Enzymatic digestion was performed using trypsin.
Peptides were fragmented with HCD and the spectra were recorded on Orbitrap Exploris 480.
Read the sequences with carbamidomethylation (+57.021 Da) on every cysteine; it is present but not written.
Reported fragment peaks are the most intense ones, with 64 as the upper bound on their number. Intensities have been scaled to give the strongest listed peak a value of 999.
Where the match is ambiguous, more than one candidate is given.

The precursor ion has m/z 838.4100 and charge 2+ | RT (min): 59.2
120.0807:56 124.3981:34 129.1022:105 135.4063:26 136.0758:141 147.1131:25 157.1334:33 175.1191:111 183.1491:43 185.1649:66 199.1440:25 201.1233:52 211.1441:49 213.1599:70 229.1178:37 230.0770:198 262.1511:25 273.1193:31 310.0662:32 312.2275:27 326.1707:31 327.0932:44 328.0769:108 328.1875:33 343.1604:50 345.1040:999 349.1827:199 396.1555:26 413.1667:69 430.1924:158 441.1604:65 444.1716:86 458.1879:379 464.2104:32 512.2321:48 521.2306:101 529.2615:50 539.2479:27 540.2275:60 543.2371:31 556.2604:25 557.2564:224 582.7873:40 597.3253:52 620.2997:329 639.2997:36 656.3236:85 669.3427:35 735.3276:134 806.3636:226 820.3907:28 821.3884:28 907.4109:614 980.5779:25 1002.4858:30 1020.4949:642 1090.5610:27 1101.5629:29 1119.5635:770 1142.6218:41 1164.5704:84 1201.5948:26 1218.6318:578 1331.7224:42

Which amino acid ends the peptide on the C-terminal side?
Arginine, R.

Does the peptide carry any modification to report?
No reportable modification.

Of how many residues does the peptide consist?
The peptide has 16 residues.

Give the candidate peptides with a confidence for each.
DNDIVVITADVGDSSR (confidence 0.99)

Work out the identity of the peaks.
* 175.1191 = y1 +R
* 262.1511 = y2 +S
* 349.1827 = y3 +S
* 464.2104 = y4 +D
* 521.2306 = y5 +G
* 620.2997 = y6 +V
* 735.3276 = y7 +D
* 806.3636 = y8 +A
* 907.4109 = y9 +T
* 1020.4949 = y10 +I
* 1119.5635 = y11 +V
* 1218.6318 = y12 +V
* 1331.7224 = y13 +I
* 230.0770 = b2 +DN
* 345.1040 = b3 +D
* 458.1879 = b4 +I
* 557.2564 = b5 +V
* 656.3236 = b6 +V
* 1002.4858 = y10-H2O
* 1101.5629 = y11-H2O
* 1201.5948 = y12-NH3
* 327.0932 = b3-H2O
* 328.0769 = b3-NH3
* 441.1604 = b4-NH3
* 539.2479 = b5-H2O
* 540.2275 = b5-NH3
* 639.2997 = b6-NH3
* 430.1924 = a4
* 529.2615 = a5
* 185.1649 = internal IV-CO
* 199.1440 = internal VV
* 201.1233 = internal DI-CO
* 213.1599 = internal IV
* 229.1178 = internal DI
* 312.2275 = internal IVV
* 328.1875 = internal DIV
* 343.1604 = internal NDI

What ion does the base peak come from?
The signal at m/z 345.1040 is annotated b3: the first 3 residues (DND), charge 1+.

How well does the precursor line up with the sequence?
A theoretical m/z of 838.4103 puts the error at -0.4 ppm.